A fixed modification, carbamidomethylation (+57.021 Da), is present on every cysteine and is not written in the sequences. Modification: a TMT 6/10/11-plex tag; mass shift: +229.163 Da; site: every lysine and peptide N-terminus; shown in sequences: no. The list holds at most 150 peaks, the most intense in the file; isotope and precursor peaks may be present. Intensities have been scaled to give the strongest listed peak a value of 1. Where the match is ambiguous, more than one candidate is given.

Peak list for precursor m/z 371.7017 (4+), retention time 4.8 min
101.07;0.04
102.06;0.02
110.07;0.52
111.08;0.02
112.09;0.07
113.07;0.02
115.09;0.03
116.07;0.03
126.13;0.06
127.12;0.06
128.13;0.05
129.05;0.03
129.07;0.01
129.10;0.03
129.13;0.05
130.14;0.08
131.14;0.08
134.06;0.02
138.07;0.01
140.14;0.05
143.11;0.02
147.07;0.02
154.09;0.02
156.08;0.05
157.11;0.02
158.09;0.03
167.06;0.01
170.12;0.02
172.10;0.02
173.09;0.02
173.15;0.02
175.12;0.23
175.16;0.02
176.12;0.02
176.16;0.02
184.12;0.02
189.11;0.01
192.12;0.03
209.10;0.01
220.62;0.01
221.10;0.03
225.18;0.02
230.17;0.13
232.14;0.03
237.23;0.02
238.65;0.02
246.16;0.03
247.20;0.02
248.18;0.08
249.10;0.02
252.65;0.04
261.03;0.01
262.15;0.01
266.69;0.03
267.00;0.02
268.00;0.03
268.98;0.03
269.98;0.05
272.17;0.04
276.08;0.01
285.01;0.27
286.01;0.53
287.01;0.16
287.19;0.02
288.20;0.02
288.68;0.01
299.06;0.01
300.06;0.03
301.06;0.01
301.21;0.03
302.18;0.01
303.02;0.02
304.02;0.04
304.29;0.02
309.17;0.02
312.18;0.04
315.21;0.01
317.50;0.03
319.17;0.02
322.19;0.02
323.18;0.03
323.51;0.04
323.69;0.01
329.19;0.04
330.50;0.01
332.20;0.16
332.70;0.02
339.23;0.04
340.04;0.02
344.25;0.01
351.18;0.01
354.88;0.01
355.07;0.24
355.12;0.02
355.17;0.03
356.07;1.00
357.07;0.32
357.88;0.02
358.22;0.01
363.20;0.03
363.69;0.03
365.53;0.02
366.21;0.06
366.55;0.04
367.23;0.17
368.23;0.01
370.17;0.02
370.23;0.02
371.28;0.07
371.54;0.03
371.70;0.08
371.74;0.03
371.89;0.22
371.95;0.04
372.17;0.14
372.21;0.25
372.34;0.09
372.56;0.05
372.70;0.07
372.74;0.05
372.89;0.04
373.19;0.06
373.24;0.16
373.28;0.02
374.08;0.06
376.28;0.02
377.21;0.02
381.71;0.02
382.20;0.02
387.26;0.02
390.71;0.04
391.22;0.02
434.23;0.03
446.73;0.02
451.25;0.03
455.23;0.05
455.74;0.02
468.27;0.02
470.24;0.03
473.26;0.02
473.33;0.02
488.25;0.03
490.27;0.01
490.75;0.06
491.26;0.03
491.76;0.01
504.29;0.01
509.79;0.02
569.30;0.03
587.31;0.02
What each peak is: y_1 +R = 175.12 | y_2 +P = 272.17 | y_6^2 = 322.19 | y_7^2 +H = 390.71 | y_8^2 +E = 455.23 | y_9^2 +A = 490.75 | b_1 +H = 367.23 | b_1^2 = 184.12 | b_2 +H = 504.29 | b_2^2 = 252.65 | y_1-H2O = 157.11 | y_1-NH3 = 158.09 | y_4-NH3 = 468.27 | y_7-H2O^2 = 381.71 | y_7-NH3^2 = 382.20 | y_8-NH3^2 = 446.73 | a_1 = 339.23 | imm. E = 102.06 | imm. H = 110.07 | imm. R-NH3 = 112.09 | whole tag = 230.17 | tag reporter = 126.13 | tag reporter = 127.12 | tag reporter = 128.13 | tag reporter = 129.13 | tag reporter = 130.14 | tag reporter = 131.14 | imm. H isotope = 111.08 | y_1 isotope = 176.12 | b_1 isotope = 368.23 | y_7^2 isotope = 391.22 | y_8^2 isotope = 455.74 | y_9^2 isotope = 491.26 | y_9^2 2nd isotope = 491.76
Putative peptide: HHAEHSAGRPR
Confidence in the match: high, 98%
Modified residues: only the fixed ones
Chemical formula: C59[13C]4H99N24[15N]O17
Precursor error: +1.5 ppm
Explained intensity: 25%
Backbone bonds with an ion: 7 of 10

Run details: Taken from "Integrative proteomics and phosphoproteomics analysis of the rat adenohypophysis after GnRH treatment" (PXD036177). Sample source (organism): Rattus norvegicus. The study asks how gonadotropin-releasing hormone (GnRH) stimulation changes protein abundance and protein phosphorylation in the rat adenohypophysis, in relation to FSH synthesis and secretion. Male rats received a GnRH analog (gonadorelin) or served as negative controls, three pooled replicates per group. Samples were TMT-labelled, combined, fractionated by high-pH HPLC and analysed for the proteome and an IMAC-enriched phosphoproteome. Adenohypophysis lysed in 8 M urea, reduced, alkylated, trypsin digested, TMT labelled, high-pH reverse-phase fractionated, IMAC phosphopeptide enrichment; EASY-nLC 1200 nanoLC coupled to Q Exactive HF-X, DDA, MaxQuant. Recorded for this sample: material: adenohypophysis; multiplexed conditions: negative control and GnRH (gonadorelin) treated. Digest: trypsin. Fragment ions were generated by HCD.